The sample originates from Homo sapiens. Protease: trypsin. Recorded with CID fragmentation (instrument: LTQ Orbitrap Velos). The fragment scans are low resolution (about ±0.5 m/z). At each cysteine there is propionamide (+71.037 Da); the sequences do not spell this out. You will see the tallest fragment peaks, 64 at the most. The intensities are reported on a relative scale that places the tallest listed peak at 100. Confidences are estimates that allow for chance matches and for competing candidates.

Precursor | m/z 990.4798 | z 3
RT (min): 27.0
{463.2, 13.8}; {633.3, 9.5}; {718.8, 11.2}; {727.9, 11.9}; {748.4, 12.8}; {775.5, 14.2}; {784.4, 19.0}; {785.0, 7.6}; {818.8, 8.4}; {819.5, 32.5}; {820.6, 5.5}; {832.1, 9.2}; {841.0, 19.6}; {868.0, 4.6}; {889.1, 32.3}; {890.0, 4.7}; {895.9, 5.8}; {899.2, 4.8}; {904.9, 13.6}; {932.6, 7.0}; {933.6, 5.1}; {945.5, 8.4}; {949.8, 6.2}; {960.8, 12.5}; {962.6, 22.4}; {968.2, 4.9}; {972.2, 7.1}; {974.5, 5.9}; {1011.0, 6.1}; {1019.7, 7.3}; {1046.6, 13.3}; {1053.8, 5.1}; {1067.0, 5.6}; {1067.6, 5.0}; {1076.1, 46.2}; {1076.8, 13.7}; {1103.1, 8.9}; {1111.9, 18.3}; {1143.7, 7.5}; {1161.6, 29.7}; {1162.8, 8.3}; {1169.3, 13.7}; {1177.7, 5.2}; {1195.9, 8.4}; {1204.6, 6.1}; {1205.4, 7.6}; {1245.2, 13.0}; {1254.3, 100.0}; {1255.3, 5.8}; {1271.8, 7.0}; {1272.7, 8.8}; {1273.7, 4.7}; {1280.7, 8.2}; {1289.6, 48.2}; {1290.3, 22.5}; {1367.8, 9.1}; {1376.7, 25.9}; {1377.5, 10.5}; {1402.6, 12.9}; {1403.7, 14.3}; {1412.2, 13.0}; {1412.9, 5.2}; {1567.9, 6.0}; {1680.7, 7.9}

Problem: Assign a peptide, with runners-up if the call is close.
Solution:
1. TPGAVNACHLSCSALLQDNIADAVACAK [99%]

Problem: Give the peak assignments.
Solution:
| m/z | ion |
|---|---|
| 1254.3 | b24^2 |
| 1289.6 | y12 |
| 1076.1 | b20^2 |
| 819.5 | y8 |
| 1161.6 | y11 |
| 1376.7 | b26^2 |
| 962.6 | b18^2 |
| 841.0 | b16^2 |
| 784.4 | b15^2 |
| 1111.9 | b21^2 |
| 775.5 | b15-18^2 |
| 463.2 | y4 |
| 1169.3 | b22^2 |
| 904.9 | b17^2 |
| 1046.6 | y10 |
| 1412.2 | b27^2 |
| 1245.2 | b24-18^2 |
| 1402.6 | y13 |
| 748.4 | y7 |
| 727.9 | b14^2 |
| 718.8 | b14-18^2 |
| 633.3 | y6 |
| 832.1 | b16-18^2 |
| 1367.8 | b26-18^2 |
| 1272.7 | y23^2 |
| 1162.8 | y11 isotope |
| 1280.7 | b25-18^2 |
| 1680.7 | b16 |
| 1143.7 | y11-18 |
| 1019.7 | b19^2 |
| 932.6 | y9 |
| 1204.6 | b23^2 |
| 1567.9 | b15 |
| 895.9 | b17-18^2 |
| 1067.0 | b20-18^2 |
| 820.6 | y8 isotope |
| 933.6 | y9 isotope |
| 968.2 | y18^2 |